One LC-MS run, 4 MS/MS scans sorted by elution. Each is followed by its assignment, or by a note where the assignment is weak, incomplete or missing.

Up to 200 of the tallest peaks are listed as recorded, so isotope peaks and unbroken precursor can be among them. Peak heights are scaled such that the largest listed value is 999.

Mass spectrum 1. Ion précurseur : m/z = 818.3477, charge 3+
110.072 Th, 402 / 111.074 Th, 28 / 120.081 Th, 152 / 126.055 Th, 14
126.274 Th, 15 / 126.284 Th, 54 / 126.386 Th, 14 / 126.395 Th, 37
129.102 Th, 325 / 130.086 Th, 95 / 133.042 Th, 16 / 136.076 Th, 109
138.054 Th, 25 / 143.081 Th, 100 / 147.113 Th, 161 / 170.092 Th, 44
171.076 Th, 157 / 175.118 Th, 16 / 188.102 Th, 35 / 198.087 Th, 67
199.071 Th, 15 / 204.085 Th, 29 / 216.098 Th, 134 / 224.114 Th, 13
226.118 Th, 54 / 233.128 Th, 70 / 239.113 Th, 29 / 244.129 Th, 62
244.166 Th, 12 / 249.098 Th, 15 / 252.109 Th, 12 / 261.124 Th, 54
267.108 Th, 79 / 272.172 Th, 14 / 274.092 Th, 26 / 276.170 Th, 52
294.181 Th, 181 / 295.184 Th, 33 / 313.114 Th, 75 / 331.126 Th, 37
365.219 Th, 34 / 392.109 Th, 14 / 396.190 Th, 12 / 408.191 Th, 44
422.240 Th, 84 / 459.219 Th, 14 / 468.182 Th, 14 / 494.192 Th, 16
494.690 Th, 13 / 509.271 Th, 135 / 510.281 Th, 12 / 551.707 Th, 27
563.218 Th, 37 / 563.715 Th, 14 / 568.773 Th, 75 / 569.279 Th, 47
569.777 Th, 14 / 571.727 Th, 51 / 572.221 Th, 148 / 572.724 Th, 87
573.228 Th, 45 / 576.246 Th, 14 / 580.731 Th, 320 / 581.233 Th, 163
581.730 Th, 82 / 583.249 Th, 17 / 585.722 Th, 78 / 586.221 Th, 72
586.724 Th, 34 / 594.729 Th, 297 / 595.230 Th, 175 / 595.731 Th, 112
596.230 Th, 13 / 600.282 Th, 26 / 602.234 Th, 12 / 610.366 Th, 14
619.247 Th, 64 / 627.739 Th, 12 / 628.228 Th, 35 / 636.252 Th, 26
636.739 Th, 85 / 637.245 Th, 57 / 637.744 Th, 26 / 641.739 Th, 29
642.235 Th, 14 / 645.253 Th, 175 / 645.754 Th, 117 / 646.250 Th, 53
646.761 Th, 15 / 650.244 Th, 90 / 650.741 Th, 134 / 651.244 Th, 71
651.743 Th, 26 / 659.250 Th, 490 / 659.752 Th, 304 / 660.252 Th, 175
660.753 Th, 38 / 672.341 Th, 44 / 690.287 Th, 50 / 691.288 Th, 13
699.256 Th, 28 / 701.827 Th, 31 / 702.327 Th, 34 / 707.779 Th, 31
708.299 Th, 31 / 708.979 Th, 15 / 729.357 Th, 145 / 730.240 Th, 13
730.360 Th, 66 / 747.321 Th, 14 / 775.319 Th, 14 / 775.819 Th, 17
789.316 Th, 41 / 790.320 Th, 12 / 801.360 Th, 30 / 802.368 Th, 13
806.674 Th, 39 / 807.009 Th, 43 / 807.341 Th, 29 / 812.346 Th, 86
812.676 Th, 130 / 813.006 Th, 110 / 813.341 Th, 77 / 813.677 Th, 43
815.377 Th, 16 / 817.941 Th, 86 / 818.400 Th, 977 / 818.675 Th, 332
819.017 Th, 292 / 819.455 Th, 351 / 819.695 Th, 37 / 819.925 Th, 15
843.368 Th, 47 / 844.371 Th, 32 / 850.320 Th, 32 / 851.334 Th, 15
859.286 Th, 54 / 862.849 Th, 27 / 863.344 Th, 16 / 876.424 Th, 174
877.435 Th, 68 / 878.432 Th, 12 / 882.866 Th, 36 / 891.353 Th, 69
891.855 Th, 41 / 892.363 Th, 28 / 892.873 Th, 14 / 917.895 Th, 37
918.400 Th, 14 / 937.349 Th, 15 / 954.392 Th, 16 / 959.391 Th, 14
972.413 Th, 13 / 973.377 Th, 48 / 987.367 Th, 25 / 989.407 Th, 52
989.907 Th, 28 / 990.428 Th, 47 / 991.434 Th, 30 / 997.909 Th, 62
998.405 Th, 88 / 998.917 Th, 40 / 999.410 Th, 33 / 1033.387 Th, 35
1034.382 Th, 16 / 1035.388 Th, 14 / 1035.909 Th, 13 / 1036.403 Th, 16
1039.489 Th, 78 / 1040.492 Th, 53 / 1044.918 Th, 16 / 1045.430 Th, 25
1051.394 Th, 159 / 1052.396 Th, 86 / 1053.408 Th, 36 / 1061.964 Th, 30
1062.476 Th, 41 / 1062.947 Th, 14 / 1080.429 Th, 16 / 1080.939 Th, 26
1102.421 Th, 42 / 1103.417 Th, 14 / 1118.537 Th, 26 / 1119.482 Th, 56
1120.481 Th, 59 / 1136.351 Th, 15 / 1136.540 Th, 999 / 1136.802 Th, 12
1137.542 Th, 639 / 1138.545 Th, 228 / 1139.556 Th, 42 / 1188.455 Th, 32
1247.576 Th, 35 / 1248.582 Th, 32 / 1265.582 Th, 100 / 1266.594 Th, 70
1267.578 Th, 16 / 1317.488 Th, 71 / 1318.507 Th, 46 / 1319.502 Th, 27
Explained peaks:
110.072: imm H
111.074: imm H isotope
120.081: imm F
129.102: y1-H2O
130.086: y1-NH3
133.042: imm C(cam)
136.076: imm Y
147.113: y1
188.102: a2
198.087: b2-H2O
216.098: b2
224.114: int(NH-CO)
233.128: int(PY-CO)
239.113: int(HE-CO)
244.129: int(DK)
249.098: int(HE-H2O)
252.109: int(NH)
261.124: int(PY)
267.108: int(HE)
276.170: y2-H2O
294.181: y2
295.184: y2 isotope
313.114: b3-H2O
331.126: b3
365.219: y3
408.191: int(PYF)
422.240: y4
459.219: b4
468.182: int(SNHE)
509.271: y5
568.773: y10++
569.279: y10++ isotope
569.777: y10++ 2nd isotope
585.722: b10-H2O++
586.221: b10-H2O++ isotope
586.724: b10-H2O++ 2nd isotope
594.729: b10++
595.230: b10++ isotope
595.731: b10++ 2nd isotope
596.230: b10++ 3rd isotope
619.247: b5
650.244: b11-H2O++
650.741: b11-NH3++
651.244: b11-NH3++ isotope
651.743: b11-NH3++ 2nd isotope
659.250: b11++
659.752: b11++ isotope
660.252: b11++ 2nd isotope
660.753: b11++ 3rd isotope
672.341: y6
690.287: b6
691.288: b6 isotope
699.256: b12-NH3++
701.827: y12++
702.327: y12++ isotope
707.779: b12++
729.357: y7
730.360: y7 isotope
789.316: b13++
812.346: precursor-H2O+++
812.676: precursor-H2O+++ isotope
813.006: precursor-H2O+++ 2nd isotope
813.341: precursor-H2O+++ 3rd isotope
850.320: b7
862.849: b14++
863.344: b14++ isotope
876.424: y8
877.435: y8 isotope
878.432: y8 2nd isotope
891.353: b15++
891.855: b15++ isotope
892.363: b15++ 2nd isotope
892.873: b15++ 3rd isotope
917.895: y16++
918.400: y16++ isotope
937.349: b8
989.407: y17-NH3++
989.907: y17-NH3++ isotope
997.909: y17++
998.405: y17++ isotope
1033.387: b9-H2O
1034.382: b9-H2O isotope
1035.388: b9-H2O 2nd isotope
1035.909: b18-H2O++
1036.403: b18-H2O++ isotope
1039.489: y9
1040.492: y9 isotope
1044.918: b18++
1051.394: b9
1052.396: b9 isotope
1061.964: y18++
1080.429: b19++
1080.939: b19++ isotope
1118.537: y10-H2O
1119.482: y19++
1136.540: y10
1137.542: y10 isotope
1138.545: y10 2nd isotope
1139.556: y10 3rd isotope
1188.455: b10
1247.576: y11-H2O
1248.582: y11-H2O isotope
1265.582: y11
1266.594: y11 isotope
1317.488: b11
Possible sequences: {"[Carbamidomethyl]-GTDKC[Carbamidomethyl]AC[Carbamidomethyl]SNHEPYFGYSGAFK": 0.65, "something else": 0.35}
Measured neutral mass: 2452.021 Da

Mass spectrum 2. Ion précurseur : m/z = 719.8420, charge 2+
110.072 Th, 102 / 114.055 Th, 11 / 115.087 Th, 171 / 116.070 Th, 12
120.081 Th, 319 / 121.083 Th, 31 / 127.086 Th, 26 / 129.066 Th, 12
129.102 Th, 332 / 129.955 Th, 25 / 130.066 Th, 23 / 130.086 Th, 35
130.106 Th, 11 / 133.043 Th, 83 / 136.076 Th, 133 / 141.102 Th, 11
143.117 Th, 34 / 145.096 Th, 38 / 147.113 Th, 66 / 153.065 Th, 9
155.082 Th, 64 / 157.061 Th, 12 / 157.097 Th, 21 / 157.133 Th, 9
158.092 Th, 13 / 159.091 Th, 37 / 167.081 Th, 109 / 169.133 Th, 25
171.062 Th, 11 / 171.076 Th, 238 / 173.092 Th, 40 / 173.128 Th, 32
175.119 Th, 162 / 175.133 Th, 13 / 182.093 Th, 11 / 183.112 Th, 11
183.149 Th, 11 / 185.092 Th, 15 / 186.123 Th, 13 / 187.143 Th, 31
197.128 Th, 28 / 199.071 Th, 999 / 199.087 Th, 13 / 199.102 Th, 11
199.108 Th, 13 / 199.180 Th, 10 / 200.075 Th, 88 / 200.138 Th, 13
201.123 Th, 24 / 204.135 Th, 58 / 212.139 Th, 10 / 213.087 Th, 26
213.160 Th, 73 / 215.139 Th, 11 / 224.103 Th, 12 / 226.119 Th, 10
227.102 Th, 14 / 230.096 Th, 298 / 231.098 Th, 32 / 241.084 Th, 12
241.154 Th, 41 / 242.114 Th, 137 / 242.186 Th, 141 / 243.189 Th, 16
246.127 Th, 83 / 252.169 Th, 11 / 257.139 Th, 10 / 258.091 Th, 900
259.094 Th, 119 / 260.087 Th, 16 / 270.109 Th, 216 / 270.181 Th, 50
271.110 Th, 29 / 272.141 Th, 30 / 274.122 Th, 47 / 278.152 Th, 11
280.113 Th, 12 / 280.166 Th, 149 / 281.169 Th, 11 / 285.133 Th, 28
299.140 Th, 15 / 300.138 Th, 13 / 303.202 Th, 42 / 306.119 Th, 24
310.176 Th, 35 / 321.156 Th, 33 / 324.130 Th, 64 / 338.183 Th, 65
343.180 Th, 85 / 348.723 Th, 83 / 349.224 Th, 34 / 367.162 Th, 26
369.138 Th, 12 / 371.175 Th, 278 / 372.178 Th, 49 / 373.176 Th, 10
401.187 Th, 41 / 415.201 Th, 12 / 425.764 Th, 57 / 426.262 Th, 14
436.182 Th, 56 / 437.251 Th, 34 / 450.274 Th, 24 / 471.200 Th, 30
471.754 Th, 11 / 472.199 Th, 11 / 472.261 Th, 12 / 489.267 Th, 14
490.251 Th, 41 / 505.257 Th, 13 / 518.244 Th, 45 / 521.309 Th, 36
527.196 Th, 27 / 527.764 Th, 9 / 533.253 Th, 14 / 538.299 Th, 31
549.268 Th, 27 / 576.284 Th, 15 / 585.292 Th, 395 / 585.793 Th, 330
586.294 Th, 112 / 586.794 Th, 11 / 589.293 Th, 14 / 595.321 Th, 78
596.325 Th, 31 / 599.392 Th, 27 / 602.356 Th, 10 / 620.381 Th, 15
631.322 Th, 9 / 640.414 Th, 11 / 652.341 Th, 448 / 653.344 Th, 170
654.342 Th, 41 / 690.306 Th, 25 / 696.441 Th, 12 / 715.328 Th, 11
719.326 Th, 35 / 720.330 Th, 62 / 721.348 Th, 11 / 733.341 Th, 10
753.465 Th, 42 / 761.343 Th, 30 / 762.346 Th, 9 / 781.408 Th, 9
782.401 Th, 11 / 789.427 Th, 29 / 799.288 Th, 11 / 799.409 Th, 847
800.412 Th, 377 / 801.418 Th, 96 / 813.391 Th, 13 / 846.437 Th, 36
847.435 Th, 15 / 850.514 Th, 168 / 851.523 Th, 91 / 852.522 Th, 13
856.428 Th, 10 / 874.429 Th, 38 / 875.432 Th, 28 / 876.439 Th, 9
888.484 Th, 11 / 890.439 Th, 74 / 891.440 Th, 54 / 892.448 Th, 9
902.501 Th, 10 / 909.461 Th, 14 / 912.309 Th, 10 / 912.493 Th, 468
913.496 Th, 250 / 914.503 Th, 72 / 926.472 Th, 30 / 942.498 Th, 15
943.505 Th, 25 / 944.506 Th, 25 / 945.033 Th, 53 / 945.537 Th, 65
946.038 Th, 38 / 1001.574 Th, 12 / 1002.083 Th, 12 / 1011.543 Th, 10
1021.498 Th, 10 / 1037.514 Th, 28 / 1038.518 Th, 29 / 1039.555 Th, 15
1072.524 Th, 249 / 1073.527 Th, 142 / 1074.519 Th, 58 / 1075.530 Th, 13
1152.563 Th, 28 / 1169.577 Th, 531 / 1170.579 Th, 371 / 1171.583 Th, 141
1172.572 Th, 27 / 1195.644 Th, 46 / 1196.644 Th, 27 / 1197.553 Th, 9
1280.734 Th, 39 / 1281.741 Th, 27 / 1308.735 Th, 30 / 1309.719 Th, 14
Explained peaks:
114.055: a1
120.081: imm F
121.083: imm F isotope
129.066: int(GA)
133.043: imm C(cam)
136.076: imm Y
158.092: y1-NH3
171.076: a2
173.128: int(TV-CO)
175.119: y1
183.112: int(TV-H2O)
199.071: b2
201.123: int(TV)
226.119: int(GAP)
230.096: int(PC[Carbamidomethyl]-CO)
231.098: int(PC[Carbamidomethyl]-CO) isotope
242.114: a3
246.127: int(C[Carbamidomethyl]I-CO)
258.091: int(PC[Carbamidomethyl])
259.094: int(PC[Carbamidomethyl]) isotope
270.109: b3
271.110: b3 isotope
274.122: int(C[Carbamidomethyl]I)
321.156: y2-NH3
338.183: y2
367.162: b4
371.175: int(PC[Carbamidomethyl]I)
372.178: int(PC[Carbamidomethyl]I) isotope
437.251: y3
518.244: int(PC[Carbamidomethyl]IF)
527.196: b5
527.764: y9-H2O++
538.299: y4
576.284: y10-H2O++
585.292: y10++
585.793: y10++ isotope
586.294: y10++ 2nd isotope
586.794: y10++ 3rd isotope
595.321: y5
596.325: y5 isotope
652.341: y6
653.344: y6 isotope
654.342: y6 2nd isotope
799.409: y7
800.412: y7 isotope
801.418: y7 2nd isotope
912.493: y8
913.496: y8 isotope
914.503: y8 2nd isotope
1072.524: y9
1073.527: y9 isotope
1169.577: y10
1170.579: y10 isotope
1171.583: y10 2nd isotope
Possible sequences: {"[Delta:H(2)C(2)]-DGAPC[Carbamidomethyl]IFGGTVYR": 0.85, "something else": 0.15}
Mods: an acetaldehyde adduct on the N-terminus and carbamidomethylation on C5
Monoisotopic mass: 1437.6711 Da
Protein's organism: Homo sapiens
Measured neutral mass: 1437.669 Da

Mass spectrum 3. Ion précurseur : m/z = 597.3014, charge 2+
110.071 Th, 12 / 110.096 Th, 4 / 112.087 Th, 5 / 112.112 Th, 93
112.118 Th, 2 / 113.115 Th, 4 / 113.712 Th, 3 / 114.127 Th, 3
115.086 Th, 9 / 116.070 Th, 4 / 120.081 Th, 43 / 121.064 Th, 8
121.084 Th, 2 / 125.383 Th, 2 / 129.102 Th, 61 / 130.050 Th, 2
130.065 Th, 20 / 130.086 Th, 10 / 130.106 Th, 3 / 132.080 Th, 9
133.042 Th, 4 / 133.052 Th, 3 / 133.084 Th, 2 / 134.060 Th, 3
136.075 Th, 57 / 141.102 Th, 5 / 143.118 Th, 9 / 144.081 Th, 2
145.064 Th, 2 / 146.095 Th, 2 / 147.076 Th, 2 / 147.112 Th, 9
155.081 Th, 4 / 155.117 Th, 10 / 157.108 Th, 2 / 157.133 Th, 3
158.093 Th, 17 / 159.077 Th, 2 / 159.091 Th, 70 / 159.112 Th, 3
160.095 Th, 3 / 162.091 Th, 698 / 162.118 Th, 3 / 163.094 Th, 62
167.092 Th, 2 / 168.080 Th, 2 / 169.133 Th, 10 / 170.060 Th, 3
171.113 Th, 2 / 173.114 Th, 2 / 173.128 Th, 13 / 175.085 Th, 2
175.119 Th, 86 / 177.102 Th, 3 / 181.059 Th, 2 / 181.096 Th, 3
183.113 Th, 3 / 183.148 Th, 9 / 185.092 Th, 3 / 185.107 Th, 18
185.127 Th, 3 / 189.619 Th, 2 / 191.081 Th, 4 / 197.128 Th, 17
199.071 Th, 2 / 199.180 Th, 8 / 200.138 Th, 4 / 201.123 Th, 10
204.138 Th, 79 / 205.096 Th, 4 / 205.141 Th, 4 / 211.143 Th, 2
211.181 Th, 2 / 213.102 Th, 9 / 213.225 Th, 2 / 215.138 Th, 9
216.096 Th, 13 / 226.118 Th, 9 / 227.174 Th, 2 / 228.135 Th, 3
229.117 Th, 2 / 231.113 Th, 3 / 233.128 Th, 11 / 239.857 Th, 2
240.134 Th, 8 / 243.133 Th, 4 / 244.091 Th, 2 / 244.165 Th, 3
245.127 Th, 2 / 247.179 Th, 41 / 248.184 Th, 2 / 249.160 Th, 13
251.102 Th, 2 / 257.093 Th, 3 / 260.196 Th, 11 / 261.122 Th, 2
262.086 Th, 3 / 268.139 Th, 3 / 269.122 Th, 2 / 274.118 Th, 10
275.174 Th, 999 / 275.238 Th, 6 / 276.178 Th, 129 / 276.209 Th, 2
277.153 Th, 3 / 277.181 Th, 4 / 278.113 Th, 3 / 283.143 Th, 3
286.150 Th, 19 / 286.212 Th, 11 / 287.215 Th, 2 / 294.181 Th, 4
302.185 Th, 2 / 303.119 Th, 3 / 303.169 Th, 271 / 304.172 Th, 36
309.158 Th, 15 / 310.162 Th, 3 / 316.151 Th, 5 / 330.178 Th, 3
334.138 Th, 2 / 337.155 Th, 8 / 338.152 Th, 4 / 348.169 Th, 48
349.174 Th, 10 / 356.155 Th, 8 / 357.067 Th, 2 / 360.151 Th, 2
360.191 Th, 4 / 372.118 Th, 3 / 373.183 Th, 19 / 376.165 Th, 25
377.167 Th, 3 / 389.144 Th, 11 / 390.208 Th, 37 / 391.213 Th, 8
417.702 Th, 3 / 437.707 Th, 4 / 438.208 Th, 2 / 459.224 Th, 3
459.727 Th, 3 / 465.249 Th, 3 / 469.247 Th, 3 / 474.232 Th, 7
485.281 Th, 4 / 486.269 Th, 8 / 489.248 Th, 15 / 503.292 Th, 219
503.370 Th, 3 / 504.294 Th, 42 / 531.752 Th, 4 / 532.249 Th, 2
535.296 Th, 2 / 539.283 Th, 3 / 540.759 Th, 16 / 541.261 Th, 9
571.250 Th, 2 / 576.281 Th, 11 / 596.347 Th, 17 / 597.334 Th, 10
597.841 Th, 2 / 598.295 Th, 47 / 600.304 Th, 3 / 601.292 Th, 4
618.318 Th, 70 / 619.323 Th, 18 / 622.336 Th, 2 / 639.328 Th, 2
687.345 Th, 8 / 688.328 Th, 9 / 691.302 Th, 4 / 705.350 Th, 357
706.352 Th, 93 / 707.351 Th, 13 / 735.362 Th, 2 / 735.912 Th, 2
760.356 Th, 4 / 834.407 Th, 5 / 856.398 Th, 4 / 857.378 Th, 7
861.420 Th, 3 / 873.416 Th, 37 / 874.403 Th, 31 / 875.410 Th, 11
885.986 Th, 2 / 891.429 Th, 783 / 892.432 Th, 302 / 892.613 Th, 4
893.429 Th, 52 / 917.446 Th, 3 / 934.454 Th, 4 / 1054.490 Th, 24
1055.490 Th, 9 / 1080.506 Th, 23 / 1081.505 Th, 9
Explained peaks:
112.087: imm R-NH3
112.112: a1
113.115: a1 isotope
136.075: imm Y
157.108: y1-H2O
158.093: y1-NH3
159.091: imm W
160.095: imm W isotope
173.128: int(LS-CO)
175.119: y1
183.113: int(LS-H2O)
201.123: int(LS)
216.096: int(SQ)
229.117: int(DL)
274.118: int(WS)
275.174: a2
276.178: a2 isotope
277.181: a2 2nd isotope
286.150: y2-NH3
303.169: b2
304.172: b2 isotope
316.151: int(SDL)
373.183: y3-NH3
389.144: int(WSD)
390.208: y3
391.213: y3 isotope
437.707: y7-NH3++
438.208: y7-NH3++ isotope
485.281: y4-H2O
486.269: y4-NH3
489.248: b3
503.292: y4
504.294: y4 isotope
576.281: b4
600.304: y5-H2O
601.292: y5-NH3
618.318: y5
619.323: y5 isotope
687.345: y6-H2O
688.328: y6-NH3
691.302: b5
705.350: y6
706.352: y6 isotope
707.351: y6 2nd isotope
873.416: b7-H2O
874.403: y7-NH3
875.410: y7-NH3 isotope
891.429: b7
892.432: b7 isotope
893.429: b7 2nd isotope
1054.490: y8
1055.490: y8 isotope
Possible sequences: {"[Delta:H(2)C(2)]-IYWSDLSQR": 0.70, "something else": 0.30}
Measured neutral mass: 1192.588 Da

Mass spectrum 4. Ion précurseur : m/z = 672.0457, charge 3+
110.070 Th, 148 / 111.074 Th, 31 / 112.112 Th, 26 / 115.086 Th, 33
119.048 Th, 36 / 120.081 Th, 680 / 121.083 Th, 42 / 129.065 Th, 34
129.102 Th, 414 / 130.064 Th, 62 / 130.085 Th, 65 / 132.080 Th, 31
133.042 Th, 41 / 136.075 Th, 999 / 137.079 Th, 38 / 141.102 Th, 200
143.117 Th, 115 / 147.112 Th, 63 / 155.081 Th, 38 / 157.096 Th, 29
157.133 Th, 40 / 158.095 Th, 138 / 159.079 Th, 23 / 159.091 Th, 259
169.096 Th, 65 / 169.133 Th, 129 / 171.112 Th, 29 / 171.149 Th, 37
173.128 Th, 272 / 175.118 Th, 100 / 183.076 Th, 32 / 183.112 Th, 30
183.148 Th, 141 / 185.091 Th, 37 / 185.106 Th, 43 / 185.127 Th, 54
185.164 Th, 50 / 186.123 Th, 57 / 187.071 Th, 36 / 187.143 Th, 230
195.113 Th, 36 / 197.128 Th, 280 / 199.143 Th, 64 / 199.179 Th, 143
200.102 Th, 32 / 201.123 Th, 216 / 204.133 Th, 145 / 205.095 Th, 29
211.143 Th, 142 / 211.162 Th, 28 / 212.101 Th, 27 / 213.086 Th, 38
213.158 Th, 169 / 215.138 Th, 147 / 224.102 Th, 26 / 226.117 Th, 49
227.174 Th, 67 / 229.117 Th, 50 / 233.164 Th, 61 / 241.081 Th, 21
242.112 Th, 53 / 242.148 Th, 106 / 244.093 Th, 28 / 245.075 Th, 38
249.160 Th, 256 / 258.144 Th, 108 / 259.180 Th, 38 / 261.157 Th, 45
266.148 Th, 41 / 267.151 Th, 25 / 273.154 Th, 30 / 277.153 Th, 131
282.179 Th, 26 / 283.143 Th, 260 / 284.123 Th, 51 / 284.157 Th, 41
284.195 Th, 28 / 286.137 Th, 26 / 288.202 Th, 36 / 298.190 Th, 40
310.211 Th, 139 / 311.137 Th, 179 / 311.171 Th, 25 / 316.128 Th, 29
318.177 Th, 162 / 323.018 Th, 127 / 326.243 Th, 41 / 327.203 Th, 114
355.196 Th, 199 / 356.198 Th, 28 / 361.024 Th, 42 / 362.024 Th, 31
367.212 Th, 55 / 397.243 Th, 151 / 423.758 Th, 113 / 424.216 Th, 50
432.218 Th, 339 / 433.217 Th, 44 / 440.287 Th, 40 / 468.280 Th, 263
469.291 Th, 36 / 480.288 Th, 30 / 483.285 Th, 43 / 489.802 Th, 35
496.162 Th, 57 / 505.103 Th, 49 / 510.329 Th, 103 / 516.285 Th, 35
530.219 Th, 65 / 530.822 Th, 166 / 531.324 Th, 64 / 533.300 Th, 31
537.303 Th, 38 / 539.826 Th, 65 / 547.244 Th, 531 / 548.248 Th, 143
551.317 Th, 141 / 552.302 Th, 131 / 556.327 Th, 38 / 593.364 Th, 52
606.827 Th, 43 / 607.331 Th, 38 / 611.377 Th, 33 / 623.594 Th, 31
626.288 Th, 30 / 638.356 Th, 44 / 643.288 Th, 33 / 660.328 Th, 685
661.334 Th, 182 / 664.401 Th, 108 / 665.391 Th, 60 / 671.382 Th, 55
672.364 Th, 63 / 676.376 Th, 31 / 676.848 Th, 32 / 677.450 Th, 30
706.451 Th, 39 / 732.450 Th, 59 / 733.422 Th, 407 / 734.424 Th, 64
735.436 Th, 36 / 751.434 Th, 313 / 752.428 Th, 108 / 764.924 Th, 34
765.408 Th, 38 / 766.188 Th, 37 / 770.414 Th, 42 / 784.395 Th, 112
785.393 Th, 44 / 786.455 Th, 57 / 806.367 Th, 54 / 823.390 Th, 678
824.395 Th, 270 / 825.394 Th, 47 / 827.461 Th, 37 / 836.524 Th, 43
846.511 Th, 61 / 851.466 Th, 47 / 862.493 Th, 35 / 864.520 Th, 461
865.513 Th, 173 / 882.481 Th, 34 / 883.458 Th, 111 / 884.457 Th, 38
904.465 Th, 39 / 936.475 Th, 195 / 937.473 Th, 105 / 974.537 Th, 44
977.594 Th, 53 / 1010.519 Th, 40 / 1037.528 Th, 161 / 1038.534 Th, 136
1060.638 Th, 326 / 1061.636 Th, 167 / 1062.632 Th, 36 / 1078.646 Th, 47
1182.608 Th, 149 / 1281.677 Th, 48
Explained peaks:
136.075: imm Y
137.079: imm Y isotope
143.117: int(GL-CO)
157.096: int(PS-CO)
169.133: int(PV-CO)
171.112: int(GL)
173.128: int(SL-CO)
183.112: int(SL-H2O)
183.148: a2
185.091: int(PS)
186.123: y1-H2O
187.143: int(LT-CO)
197.128: int(PV)
199.179: int(LL-CO)
201.123: int(SL)
204.133: y1
211.143: b2
215.138: int(LT)
224.102: int(PSG-H2O)
227.174: int(LL)
229.117: int(LD)
242.112: int(PSG)
249.160: int(LY-CO)
258.144: int(SGL)
266.148: int(PVS-H2O)
277.153: int(LY)
284.157: int(PVS)
310.211: int(LPV)
318.177: y2
327.203: a4
355.196: b4
356.198: b4 isotope
397.243: int(LPVS)
432.218: y3
440.287: a5
468.280: b5
510.329: int(PVSLL)
530.219: y4-NH3
547.244: y4
548.248: y4 isotope
551.317: int(PSGLPV)
611.377: int(PVSLLT)
660.328: y5
661.334: y5 isotope
664.401: b7
733.422: b8-H2O
734.424: b8-H2O isotope
751.434: b8
764.924: y13-H2O++
765.408: y13-NH3++
806.367: y6-NH3
823.390: y6
824.395: y6 isotope
825.394: y6 2nd isotope
836.524: a9
846.511: b9-H2O
864.520: b9
936.475: y7
937.473: y7 isotope
977.594: b10
1037.528: y8
1038.534: y8 isotope
1060.638: b11-H2O
1061.636: b11-H2O isotope
1062.632: b11-H2O 2nd isotope
1078.646: b11
Possible sequences: {"LPSGLPVSLLTLYLDNNK[Carbamidomethyl]": 0.55, "something else": 0.45}
Measured neutral mass: 2013.115 Da

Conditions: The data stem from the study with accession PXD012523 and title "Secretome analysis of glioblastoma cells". Sample organism: Homo sapiens. The study asks which proteins glioblastoma cells secrete under hypoxia in a PERK-dependent way. Conditioned serum-free media from LN308 cells were collected after 72 h under hypoxia or normoxia, with or without the PERK inhibitor GSK2606414, and analysed by label-free shotgun proteomics. Conditions of this sample: strain: LN308 glioblastoma cell line; material: conditioned medium (secretome); medium: serum-free DMEM; extract: ethanol-precipitated proteins, tryptic digest. Proteins were proteolysed with trypsin. Run on Q Exactive, fragmented with HCD.